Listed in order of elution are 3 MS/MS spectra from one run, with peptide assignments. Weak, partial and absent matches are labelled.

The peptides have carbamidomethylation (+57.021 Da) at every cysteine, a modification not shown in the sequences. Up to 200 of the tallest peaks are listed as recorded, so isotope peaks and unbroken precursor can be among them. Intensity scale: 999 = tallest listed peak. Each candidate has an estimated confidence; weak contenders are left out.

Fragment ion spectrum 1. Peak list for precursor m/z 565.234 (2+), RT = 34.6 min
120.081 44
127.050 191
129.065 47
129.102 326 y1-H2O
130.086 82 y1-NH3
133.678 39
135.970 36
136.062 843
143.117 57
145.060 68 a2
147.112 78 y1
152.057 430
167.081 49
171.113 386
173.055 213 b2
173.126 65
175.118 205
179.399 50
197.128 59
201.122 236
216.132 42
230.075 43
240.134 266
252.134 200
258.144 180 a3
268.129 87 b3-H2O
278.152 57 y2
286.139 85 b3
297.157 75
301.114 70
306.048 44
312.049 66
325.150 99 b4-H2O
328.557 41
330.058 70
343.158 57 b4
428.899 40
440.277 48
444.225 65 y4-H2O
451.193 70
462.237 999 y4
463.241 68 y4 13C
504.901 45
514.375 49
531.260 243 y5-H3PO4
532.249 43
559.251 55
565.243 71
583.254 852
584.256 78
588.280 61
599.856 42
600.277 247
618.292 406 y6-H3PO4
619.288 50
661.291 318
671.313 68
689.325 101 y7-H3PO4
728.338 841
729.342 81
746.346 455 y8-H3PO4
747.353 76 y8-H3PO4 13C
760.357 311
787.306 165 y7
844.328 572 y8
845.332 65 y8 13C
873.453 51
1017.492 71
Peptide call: GDLGASS[Phospho]PSMK [confident]
Mods: phosphorylation on S7; Chemical formula: C42H73N12O20PS; Observed mass: 1128.453 Da

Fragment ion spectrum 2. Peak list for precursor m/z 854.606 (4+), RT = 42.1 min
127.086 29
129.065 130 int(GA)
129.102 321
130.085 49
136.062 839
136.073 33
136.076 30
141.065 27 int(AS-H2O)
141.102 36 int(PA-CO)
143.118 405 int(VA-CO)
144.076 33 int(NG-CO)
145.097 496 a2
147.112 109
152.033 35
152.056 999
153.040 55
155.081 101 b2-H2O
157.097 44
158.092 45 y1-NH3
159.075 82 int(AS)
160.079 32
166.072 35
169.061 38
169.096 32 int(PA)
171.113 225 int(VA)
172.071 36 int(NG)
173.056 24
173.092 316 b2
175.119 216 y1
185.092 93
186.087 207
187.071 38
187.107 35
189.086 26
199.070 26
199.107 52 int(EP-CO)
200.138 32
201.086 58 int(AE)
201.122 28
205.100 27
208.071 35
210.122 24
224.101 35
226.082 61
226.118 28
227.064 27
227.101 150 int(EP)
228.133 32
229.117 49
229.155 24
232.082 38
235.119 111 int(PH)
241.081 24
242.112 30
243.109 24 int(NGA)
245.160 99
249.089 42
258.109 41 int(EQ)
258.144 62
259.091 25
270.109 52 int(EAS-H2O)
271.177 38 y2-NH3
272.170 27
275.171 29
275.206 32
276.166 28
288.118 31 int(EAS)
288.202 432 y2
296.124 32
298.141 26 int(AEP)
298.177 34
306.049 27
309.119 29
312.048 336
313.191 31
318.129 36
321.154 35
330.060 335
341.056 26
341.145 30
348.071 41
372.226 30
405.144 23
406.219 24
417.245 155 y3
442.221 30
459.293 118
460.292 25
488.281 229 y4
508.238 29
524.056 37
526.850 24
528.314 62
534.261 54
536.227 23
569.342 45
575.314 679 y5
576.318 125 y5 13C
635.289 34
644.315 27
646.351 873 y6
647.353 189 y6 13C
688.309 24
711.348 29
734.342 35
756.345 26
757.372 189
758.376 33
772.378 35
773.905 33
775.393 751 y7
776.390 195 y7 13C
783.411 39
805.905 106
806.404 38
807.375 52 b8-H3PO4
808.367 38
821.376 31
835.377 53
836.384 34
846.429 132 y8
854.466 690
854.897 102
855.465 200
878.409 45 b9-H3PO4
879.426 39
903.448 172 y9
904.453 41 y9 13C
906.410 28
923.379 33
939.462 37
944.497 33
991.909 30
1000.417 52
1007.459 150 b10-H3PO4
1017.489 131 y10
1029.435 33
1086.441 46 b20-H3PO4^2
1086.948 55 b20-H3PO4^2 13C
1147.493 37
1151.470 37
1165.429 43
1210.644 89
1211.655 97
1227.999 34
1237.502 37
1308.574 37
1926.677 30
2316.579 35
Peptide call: TAMST[Phospho]PHVAEPAENEHDEQDENGAEASAELR [tentative] / TAMS[Phospho]TPHVAEPAENEHDEQDENGAEASAELR [doubtful]
The site of the modification is ambiguous.
Observed mass: 3414.395 Da

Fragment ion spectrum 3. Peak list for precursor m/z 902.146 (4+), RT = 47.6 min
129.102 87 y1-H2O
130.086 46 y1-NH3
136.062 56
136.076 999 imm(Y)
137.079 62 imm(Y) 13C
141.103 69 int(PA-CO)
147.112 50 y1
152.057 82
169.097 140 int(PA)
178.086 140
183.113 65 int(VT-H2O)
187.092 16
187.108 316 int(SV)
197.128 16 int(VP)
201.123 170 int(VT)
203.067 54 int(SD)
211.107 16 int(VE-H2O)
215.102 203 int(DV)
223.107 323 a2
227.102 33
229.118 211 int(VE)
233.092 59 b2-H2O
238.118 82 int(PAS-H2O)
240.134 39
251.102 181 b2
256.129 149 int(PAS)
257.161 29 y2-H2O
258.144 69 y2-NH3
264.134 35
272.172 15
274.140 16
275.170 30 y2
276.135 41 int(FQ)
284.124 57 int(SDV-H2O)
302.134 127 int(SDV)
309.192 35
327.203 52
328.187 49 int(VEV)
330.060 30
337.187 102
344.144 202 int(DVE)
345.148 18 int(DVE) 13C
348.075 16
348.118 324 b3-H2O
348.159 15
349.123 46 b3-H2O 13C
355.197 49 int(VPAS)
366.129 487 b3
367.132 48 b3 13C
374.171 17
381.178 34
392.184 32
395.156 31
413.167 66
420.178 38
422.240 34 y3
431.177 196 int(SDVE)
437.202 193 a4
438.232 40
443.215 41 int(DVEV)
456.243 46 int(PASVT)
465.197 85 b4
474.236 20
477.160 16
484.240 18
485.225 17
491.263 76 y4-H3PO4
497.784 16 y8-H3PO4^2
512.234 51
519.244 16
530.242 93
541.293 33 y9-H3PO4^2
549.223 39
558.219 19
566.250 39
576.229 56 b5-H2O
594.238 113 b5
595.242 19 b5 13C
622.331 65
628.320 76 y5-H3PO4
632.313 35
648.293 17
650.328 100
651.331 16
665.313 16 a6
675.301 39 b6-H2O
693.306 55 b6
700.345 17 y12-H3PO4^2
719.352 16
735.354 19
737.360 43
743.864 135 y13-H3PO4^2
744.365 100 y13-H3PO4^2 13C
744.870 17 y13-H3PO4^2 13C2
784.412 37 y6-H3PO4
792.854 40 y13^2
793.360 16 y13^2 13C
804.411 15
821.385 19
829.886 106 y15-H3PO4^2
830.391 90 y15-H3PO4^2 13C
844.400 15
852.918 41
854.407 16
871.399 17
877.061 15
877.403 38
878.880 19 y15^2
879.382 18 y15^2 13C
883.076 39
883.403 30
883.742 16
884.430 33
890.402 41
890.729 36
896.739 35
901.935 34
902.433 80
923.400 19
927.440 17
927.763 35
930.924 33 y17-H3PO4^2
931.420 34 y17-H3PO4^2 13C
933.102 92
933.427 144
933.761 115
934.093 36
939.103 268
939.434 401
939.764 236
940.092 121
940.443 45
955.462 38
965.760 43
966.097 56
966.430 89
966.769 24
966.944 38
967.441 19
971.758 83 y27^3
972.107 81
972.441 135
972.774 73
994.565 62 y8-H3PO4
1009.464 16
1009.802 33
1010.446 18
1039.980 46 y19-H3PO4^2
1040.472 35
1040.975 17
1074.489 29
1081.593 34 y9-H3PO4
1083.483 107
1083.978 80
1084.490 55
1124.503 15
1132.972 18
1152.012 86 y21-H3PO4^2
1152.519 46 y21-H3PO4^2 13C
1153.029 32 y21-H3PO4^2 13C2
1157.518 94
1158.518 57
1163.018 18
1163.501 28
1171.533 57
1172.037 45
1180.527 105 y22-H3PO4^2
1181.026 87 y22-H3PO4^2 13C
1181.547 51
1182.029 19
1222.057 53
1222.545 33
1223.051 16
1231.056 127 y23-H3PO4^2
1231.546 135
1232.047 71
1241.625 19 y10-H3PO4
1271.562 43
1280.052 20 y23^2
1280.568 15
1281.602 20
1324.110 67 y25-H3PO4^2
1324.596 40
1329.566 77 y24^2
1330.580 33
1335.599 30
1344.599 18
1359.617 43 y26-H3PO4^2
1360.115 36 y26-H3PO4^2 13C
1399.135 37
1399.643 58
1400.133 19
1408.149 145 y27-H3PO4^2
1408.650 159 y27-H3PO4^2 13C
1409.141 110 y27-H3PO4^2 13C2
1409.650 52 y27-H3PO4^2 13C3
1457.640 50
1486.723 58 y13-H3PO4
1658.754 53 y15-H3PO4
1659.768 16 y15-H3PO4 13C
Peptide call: YSDVEVPASVTGHSFASDGDSGTCSPLRHS[Phospho]FQK [fairly confident]
Mods: phosphorylation on S30; Chemical formula: C150H226N43O57PS; Observed mass: 3604.555 Da

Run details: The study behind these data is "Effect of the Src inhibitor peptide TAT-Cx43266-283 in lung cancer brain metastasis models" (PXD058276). The biological source of the sample is Mus musculus. The study tests whether the Src inhibitor peptide TAT-Cx43266-283 acts against lung cancer brain metastasis, using cancer stem cells from the murine LLC lung cancer line in vitro and as intracranial implants in immunocompetent mice. Phosphoproteomics of cells or brain tumour tissue was used to find signalling pathways changed by the peptide. Lysis in 8 M urea/HEPES with phosphatase inhibitors, reduction with DTT, alkylation with iodoacetamide, immobilized trypsin digestion, AssayMAP Bravo desalting and TiO2 phosphopeptide enrichment; LC-MS/MS on a Q Exactive. Sample conditions: extract: phosphopeptides (titanium dioxide enrichment). The protein sample was treated with trypsin for digestion. The spectra were recorded on Q Exactive.